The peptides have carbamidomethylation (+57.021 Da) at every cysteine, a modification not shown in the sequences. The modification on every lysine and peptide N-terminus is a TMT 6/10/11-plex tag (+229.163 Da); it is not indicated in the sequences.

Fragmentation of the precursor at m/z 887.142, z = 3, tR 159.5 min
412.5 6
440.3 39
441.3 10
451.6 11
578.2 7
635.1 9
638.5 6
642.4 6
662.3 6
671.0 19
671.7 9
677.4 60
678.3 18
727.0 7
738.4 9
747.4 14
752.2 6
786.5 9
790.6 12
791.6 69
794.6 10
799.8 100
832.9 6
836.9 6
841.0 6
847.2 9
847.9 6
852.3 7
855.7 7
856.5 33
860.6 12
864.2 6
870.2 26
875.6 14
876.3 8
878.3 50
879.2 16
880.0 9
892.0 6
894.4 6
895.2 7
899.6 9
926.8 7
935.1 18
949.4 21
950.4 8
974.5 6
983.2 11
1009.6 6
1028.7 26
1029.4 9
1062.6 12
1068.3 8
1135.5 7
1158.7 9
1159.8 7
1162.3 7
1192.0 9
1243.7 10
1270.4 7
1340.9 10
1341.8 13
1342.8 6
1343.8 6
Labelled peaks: 677.4 = y5, 791.6 = y6 +N, 878.3 = y7 +S, 949.4 = y8 +A, 1062.6 = y9 +L, 440.3 = b2 +PL, 747.4 = b5 +PPL, 894.4 = b6 +F, 1340.9 = b10, 671.0 = b10++, 799.8 = b12++ +QE, 856.5 = b13++ +L, 935.1 = b15++ +AS, 790.6 = b12-H2O++, 847.2 = b13-H2O++, 983.2 = b16-H2O++, 412.5 = a2, 441.3 = b2 iso1, 678.3 = y5 iso1, 879.2 = y7 iso1, 950.4 = y8 iso1
Sequences that fit:
1) PLPPLFNFNAQELASNPELYR (prob. 0.99)
Formula: C121[13C]4H188N29[15N]O34
Intensity explained: 59%
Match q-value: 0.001
Species: Paratrimastix pyriformis
Neutral mass: 2658.404 Da

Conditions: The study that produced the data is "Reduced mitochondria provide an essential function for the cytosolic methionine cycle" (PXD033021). Organism: Paratrimastix pyriformis. Sample details: material: cells; tmt channels: differential centrifugation subcellular fractions (LOPIT). For digestion, trypsin was used. Measured on Orbitrap Fusion (CID). Fragments were measured at unit resolution, so match them within 0.5 m/z.